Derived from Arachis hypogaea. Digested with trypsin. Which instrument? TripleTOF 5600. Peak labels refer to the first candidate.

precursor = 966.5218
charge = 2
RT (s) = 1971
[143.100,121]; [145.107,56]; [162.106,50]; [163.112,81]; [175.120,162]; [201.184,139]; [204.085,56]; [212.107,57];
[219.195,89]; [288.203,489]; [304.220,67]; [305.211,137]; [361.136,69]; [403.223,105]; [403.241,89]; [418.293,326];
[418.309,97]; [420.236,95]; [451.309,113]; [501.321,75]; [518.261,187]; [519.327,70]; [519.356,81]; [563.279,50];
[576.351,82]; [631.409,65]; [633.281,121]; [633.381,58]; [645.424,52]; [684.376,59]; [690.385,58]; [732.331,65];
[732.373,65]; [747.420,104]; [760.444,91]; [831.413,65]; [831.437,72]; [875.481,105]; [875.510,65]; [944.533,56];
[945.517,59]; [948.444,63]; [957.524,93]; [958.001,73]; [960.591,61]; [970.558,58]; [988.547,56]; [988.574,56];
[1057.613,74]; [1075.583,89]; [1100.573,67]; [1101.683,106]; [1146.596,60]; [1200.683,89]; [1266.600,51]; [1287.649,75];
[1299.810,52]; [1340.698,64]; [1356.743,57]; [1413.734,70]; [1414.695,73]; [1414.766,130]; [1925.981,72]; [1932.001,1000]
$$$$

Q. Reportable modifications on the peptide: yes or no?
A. Yep: an iTRAQ 8-plex tag on the N-terminus.

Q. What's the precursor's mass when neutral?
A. M = (m/z − 1.00728) × 2 = 1931.029 Da.

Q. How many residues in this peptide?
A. Number of residues: 15.

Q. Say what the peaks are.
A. [(175.120, "y1+ +R"), (288.203, "y2+ +L"), (403.223, "y3+ +D"), (518.261, "y4+ +D"), (633.281, "y5+ +D"), (732.373, "y6+ +V"), (831.413, "y7+ +V"), (944.533, "y8+ +L"), (1057.613, "y9+ +L"), (1356.743, "y12+ +GNQ"), (1413.734, "y13+ +G"), (418.293, "b1+ +(+304.21)-L"), (519.356, "b2+ +T"), (576.351, "b3+ +G"), (633.381, "b4+ +G"), (747.420, "b5+ +N"), (875.481, "b6+ +Q"), (988.574, "b7+ +L"), (1101.683, "b8+ +L"), (1200.683, "b9+ +V"), (1299.810, "b10+ +V"), (1414.766, "b11+ +D"), (501.321, "b2-H2O+"), (970.558, "b7-H2O+"), (960.591, "a7+"), (957.524, "parent-H2O++"), (958.001, "parent-NH3++"), (305.211, "tag ion")]

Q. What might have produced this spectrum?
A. (+304.21)-LTGGNQLLVVDDDLR (prob. 99%)

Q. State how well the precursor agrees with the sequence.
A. The calculated m/z is 966.5388, so the error is -17.6 ppm.

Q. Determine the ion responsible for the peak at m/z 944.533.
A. mz=944.533; ion=y8+; description=the last 8 residues (LVVDDDLR), charge 1+